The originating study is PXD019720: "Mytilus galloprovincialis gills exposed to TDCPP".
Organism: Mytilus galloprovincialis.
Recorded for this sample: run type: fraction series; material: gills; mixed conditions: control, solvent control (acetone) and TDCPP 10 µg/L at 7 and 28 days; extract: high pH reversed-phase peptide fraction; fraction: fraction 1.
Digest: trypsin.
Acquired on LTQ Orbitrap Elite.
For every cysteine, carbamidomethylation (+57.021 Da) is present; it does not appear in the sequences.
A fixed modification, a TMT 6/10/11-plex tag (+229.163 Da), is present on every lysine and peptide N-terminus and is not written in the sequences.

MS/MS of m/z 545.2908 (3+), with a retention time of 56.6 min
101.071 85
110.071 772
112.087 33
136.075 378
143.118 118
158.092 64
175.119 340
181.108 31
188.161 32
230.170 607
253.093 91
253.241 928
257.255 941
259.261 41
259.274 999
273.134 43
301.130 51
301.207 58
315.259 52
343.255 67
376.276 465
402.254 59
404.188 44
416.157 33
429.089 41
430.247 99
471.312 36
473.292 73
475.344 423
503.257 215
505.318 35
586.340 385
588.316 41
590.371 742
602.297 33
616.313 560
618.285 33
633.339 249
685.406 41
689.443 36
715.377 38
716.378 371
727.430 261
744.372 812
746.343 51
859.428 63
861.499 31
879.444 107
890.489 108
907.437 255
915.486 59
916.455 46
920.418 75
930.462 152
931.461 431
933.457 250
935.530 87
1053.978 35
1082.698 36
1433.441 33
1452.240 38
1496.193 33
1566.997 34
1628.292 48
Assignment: AEDAQYHDVK (confidence 99%)
PTMs: only the fixed ones; Molecular formula: C66[13C]8H114N16[15N]2O23; Calculated monoisotopic mass: 1632.8513 Da; Error: -0.5 ppm; Cleavages seen: 8 of 9; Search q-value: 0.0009; Source protein: Cilia- and flagella-associated protein 43 (MGAL_10B058930, A0A8B6DYY6); Location: 862-871; Organism: Mytilus galloprovincialis; Precursor neutral mass: 1632.851 Da; Stretches of unproven order: D3-A4
Annotated peaks:
101.071 85 imm. Q
110.071 772 imm. H
112.087 33 ?
136.075 378 imm. Y
143.118 118 ?
158.092 64 ?
175.119 340 ?
181.108 31 ?
188.161 32 ?
230.170 607 intact tag
253.093 91 ?
253.241 928 ?
257.255 941 ?
259.261 41 ?
259.274 999 ?
273.134 43 ?
301.130 51 ?
301.207 58 b1
315.259 52 ?
343.255 67 ?
376.276 465 y1
402.254 59 a2
404.188 44 ?
416.157 33 internal YHD
429.089 41 ?
430.247 99 b2
471.312 36 ?
473.292 73 ?
475.344 423 y2
503.257 215 ?
505.318 35 ?
586.340 385 ?
588.316 41 a4
590.371 742 y3
602.297 33 ?
616.313 560 b4
618.285 33 ?
633.339 249 ?
685.406 41 ?
689.443 36 ?
715.377 38 ?
716.378 371 a5
727.430 261 y4
744.372 812 b5
746.343 51 ?
859.428 63 ?
861.499 31 ?
879.444 107 a6
890.489 108 y5
907.437 255 b6
915.486 59 ?
916.455 46 ?
920.418 75 ?
930.462 152 ?
931.461 431 ?
933.457 250 ?
935.530 87 ?
1053.978 35 ?
1082.698 36 ?
1433.441 33 ?
1452.240 38 ?
1496.193 33 ?
1566.997 34 ?
1628.292 48 ?